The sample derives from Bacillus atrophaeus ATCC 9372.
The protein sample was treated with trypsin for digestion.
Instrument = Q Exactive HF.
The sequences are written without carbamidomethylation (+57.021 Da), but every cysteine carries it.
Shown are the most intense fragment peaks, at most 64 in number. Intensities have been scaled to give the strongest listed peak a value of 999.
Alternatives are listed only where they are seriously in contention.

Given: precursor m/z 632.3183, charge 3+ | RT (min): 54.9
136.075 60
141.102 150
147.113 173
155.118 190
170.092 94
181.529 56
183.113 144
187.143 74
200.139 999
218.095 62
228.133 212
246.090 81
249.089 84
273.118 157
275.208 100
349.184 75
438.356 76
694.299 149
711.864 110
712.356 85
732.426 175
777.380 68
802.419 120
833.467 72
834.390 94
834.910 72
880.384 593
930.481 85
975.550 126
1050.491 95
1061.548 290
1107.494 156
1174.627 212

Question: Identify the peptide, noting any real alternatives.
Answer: NINMTM(+15.99)INNTNTELKK
Reliability: probable, 90%
Other contenders: NINM(+15.99)TMINNTNTELKK, unlikely, 10%
Same sequence; the site is what is uncertain.

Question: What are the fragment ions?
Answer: y1 +K = 147.11 | y2 +K = 275.21 | y6 = 732.43 | y7 +T = 833.47 | y9 +NN = 1061.55 | y10 +I = 1174.63 | y12^2 +TM(+15.99) = 711.86 | y13^2 +M = 777.38 | b2 +NI = 228.13 | b7 = 834.39 | y8-NH3 = 930.48 | a2 = 200.14 | int NM-CO = 218.10 | int NM = 246.09 | int TM(+15.99) = 249.09

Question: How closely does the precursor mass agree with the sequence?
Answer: With a calculated m/z of 632.3169, the error comes to +2.2 ppm.

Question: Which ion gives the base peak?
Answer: The m/z 200.139 peak is a2, meaning the first 2 residues (NI), charge 1+, minus CO.

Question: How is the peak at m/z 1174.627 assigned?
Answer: The peak at m/z 1174.627 is y10: the last 10 residues (INNTNTELKK), charge 1+.